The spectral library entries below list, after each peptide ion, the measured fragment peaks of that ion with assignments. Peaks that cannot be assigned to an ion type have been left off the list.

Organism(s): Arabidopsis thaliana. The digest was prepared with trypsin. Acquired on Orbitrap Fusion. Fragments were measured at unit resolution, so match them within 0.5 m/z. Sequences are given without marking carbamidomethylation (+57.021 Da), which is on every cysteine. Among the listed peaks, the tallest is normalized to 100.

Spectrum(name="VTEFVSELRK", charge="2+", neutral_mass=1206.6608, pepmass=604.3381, msms=[(129.16, 26, "y_1-H2O"), (147.12, 18, "y_1"), (173.21, 34, "a_2"), (183.21, 30, "b_2-H2O"), (201.18, 32, "b_2"), (312.23, 33, "b_3-H2O"), (330.22, 20, "b_3"), (416.34, 13, "y_3"), (449.32, 11, "a_4"), (477.32, 21, "b_4"), (495.51, 23, "y_8-H2O++"), (504.47, 50, "y_8++"), (555.08, 68, "y_9++"), (595.27, 100, "precursor-H2O++"), (632.43, 62, "y_5"), (633.41, 19, "y_5 isotope"), (731.48, 49, "y_6"), (732.47, 19, "y_6 isotope"), (861.51, 6, "y_7-NH3"), (878.54, 44, "y_7"), (879.51, 29, "y_7 isotope"), (888.50, 5, "b_8-NH3"), (990.57, 6, "y_8-NH3"), (1007.59, 51, "y_8"), (1008.57, 29, "y_8 isotope"), (1061.56, 6, "b_9"), (1108.61, 12, "y_9"), (1109.66, 6, "y_9 isotope")])
Probability: 99%

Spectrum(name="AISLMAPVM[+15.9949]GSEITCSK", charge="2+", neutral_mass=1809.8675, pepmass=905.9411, msms=[(147.14, 12, "y_1"), (185.20, 15, "b_2"), (234.25, 17, "y_2"), (254.21, 11, "b_3-H2O"), (272.23, 16, "b_3"), (367.27, 20, "b_4-H2O"), (385.34, 19, "b_4"), (516.32, 11, "b_5"), (587.46, 14, "b_6"), (612.96, 39, "y_11++"), (648.48, 18, "y_12++"), (1028.59, 10, "y_9"), (1224.63, 100, "y_11"), (1225.62, 56, "y_11 isotope"), (1295.59, 30, "y_12"), (1296.60, 30, "y_12 isotope"), (1426.67, 16, "y_13"), (1559.84, 27, "b_15-H2O"), (1560.83, 17, "b_15-H2O isotope")])
Probability: 99%

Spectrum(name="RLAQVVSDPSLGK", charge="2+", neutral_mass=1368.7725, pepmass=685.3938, msms=[(129.20, 11, "a_1 or y_1-H2O"), (147.17, 9, "y_1"), (186.25, 5, "y_2-H2O"), (204.23, 22, "y_2"), (299.21, 5, "y_3-H2O"), (317.36, 10, "y_3"), (341.23, 8, "b_3"), (483.36, 8, "y_5-H2O"), (501.40, 91, "y_5"), (502.37, 16, "y_5 isotope"), (568.45, 6, "b_5"), (667.53, 22, "b_6"), (703.44, 3, "y_7"), (754.48, 3, "b_7"), (784.43, 3, "y_8-H2O"), (802.52, 3, "y_8"), (852.63, 3, "b_8-NH3"), (869.58, 100, "b_8"), (870.57, 40, "b_8 isotope"), (1035.59, 5, "b_10-H2O"), (1053.70, 10, "b_10"), (1054.63, 5, "b_10 isotope"), (1138.73, 4, "a_11"), (1166.75, 13, "b_11"), (1167.73, 8, "b_11 isotope"), (1223.75, 7, "b_12"), (1224.80, 5, "b_12 isotope")])
Probability: 99%

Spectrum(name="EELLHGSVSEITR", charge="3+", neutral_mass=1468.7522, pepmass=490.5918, msms=[(175.37, 39, "y_1"), (276.33, 37, "y_2"), (303.41, 25, "y_5++"), (389.42, 72, "y_3"), (485.30, 68, "b_4"), (518.40, 54, "y_4"), (541.38, 38, "b_10++"), (605.41, 100, "y_5"), (847.46, 19, "b_8-H2O"), (848.47, 25, "y_8"), (849.49, 10, "y_8 isotope"), (865.52, 15, "b_8"), (934.65, 6, "b_9-H2O"), (968.59, 10, "y_9-NH3"), (1063.59, 4, "b_10-H2O"), (1064.66, 2, "b_10-H2O isotope")])
Probability: 99%

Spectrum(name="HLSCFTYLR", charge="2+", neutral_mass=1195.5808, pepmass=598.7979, msms=[(136.23, 5, "Y immonium"), (175.27, 10, "y_1"), (223.25, 50, "a_2"), (251.21, 64, "b_2"), (320.28, 2, "b_3-H2O"), (338.24, 3, "b_3"), (589.78, 30, "precursor-H2O++"), (699.51, 6, "y_5"), (700.54, 2, "y_5 isotope"), (859.47, 11, "y_6"), (860.55, 5, "y_6 isotope"), (928.58, 3, "y_7-H2O"), (929.45, 3, "y_7-NH3"), (946.50, 100, "y_7"), (947.49, 51, "y_7 isotope"), (1022.62, 2, "b_8"), (1041.58, 2, "y_8-H2O"), (1059.63, 34, "y_8"), (1060.58, 18, "y_8 isotope")])
Probability: 98%

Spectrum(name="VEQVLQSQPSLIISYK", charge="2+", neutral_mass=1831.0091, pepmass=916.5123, msms=[(129.28, 25, "y_1-H2O"), (136.16, 31, "Y immonium"), (147.17, 27, "y_1"), (201.29, 40, "a_2"), (229.23, 27, "b_2"), (357.28, 86, "b_3"), (358.34, 18, "b_3 isotope"), (397.28, 34, "y_3"), (428.40, 21, "a_4"), (456.32, 48, "b_4"), (510.45, 23, "y_4"), (569.46, 30, "b_5"), (697.50, 25, "b_6"), (823.64, 30, "y_7"), (894.57, 21, "b_8-H2O"), (907.74, 52, "precursor-H2O++"), (920.61, 100, "y_8"), (921.59, 41, "y_8 isotope"), (1048.69, 24, "y_9"), (1135.71, 76, "y_10"), (1136.73, 38, "y_10 isotope"), (1246.77, 25, "y_11-NH3"), (1247.79, 19, "y_11-NH3 isotope"), (1263.81, 51, "y_11"), (1264.78, 36, "y_11 isotope"), (1376.92, 54, "y_12"), (1377.93, 45, "y_12 isotope")])
Probability: 99%